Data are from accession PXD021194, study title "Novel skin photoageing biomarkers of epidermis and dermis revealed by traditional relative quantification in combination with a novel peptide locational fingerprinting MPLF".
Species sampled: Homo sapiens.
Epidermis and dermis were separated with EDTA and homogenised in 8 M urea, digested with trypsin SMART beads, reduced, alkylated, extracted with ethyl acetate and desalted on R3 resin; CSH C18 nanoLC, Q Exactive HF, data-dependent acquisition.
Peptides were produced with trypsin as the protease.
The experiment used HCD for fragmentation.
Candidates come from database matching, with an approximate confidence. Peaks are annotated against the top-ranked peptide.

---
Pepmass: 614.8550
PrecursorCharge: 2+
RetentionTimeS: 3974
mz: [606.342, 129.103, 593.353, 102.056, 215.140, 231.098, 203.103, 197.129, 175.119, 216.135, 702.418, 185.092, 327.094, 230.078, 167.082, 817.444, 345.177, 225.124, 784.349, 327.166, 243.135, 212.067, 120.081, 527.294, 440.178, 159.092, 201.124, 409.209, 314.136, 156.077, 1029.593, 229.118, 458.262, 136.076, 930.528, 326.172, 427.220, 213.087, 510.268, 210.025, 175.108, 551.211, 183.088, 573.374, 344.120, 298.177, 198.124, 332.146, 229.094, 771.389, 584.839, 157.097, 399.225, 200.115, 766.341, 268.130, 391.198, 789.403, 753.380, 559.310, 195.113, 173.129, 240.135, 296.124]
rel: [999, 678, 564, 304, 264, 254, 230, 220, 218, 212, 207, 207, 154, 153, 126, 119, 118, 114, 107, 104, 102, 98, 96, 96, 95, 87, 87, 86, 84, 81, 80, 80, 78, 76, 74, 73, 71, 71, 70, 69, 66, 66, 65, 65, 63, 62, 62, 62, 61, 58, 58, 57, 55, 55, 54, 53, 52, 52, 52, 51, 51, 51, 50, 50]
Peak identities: {"y1 +R": 175.119, "y5": 573.374, "y6 +E": 702.418, "y7 +D": 817.444, "y8 +L": 930.528, "y9 +V": 1029.593, "b1 +[+43.0058]-R": 200.115, "b4 +VLD": 527.294, "b4-NH3": 510.268, "parent-NH3²⁺": 606.342, "imm E": 102.056}
Top candidate: [+43.0058]-RVLDELTLAR
Estimated probability: 75%